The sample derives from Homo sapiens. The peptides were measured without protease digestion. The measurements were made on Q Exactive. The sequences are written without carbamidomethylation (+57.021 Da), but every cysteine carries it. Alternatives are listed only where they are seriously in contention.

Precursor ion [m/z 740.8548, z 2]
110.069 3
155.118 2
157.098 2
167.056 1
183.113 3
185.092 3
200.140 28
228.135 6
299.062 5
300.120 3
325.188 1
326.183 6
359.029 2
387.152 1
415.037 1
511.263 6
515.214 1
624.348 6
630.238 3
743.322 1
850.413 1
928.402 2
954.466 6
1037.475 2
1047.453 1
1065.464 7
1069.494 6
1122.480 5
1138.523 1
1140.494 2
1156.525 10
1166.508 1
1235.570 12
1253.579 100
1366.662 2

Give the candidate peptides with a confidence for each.
1. NLPSDSQDLGQHGL (near certain, 99%)

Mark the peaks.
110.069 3 immonium H
155.118 2 unknown
157.098 2 int. PS-CO
167.056 1 unknown
183.113 3 unknown
185.092 3 int. PS
200.140 28 a2
228.135 6 b2
299.062 5 unknown
300.120 3 int. PSD
325.188 1 b3
326.183 6 y3
359.029 2 unknown
387.152 1 int. PSDS
415.037 1 unknown
511.263 6 y5
515.214 1 int. PSDSQ
624.348 6 y6
630.238 3 int. PSDSQD
743.322 1 unknown
850.413 1 y8-NH3
928.402 2 unknown
954.466 6 y9
1037.475 2 unknown
1047.453 1 unknown
1065.464 7 unknown
1069.494 6 y10
1122.480 5 unknown
1138.523 1 unknown
1140.494 2 unknown
1156.525 10 y11
1166.508 1 unknown
1235.570 12 y12-H2O
1253.579 100 y12
1366.662 2 y13

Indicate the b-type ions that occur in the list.
b2 and b3.

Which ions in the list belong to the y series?
y3, y5, y6, y9, y10, y11, y12 and y13.